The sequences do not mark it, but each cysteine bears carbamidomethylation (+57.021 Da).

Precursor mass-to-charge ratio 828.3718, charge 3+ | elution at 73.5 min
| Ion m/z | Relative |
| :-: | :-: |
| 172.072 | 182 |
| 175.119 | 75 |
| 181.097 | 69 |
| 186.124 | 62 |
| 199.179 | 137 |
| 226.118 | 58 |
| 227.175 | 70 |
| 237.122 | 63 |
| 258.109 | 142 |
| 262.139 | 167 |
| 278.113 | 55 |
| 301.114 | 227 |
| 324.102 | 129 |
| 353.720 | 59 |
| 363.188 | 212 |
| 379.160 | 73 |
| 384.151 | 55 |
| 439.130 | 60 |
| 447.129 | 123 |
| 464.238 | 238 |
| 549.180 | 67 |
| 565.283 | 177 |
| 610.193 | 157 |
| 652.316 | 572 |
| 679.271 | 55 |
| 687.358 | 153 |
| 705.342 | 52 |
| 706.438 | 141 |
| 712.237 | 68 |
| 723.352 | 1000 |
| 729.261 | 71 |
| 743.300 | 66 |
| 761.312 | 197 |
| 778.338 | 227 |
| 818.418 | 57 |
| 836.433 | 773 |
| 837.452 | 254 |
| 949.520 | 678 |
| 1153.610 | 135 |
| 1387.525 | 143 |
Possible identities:
1. NGETYNVYCDNGFLLASTTTDK	almost certain
Theoretical neutral mass: 2482.0958 Da | Precursor mass error: -0.9 ppm | Explained intensity: 79% | Bond coverage: 14 of 21 | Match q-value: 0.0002 | From protein: Sushi, von Willebrand factor type A, EGF and pentraxin domain-containing protein 1 (DPMN_153624, A0A9D4J685) | Taxon: Dreissena polymorpha | Order not shown by the fragments: N1-G2, T4-N6, Y8-N11, D21-K22
Fragment matches: {"y2 +DK": 262.14, "y3 +T": 363.19, "y4 +T": 464.24, "y5 +T": 565.28, "y6 +S": 652.32, "y7 +A": 723.35, "y8 +L": 836.43, "y9 +L": 949.52, "y11 +GF": 1153.61, "b2 +NG": 172.07, "b3 +E": 301.11, "b6 +TYN": 679.27, "b7 +V": 778.34, "b12": 1387.53, "y7-H2O": 705.34, "y8-H2O": 818.42, "b4-H2O": 384.15, "b7-NH3": 761.31, "LL-CO internal": 199.18, "LL internal": 227.18, "YN internal": 278.11, "YC internal": 324.10, "TYN internal": 379.16, "YCD internal": 439.13, "CDNG internal": 447.13}

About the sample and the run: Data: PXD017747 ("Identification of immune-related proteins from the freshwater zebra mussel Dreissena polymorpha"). This sample is of Dreissena polymorpha origin. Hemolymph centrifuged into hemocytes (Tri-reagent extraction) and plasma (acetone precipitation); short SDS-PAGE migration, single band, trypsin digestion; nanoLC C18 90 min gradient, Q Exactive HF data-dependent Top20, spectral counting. Peptides were generated by digestion with trypsin. Acquisition instrument: Q Exactive HF.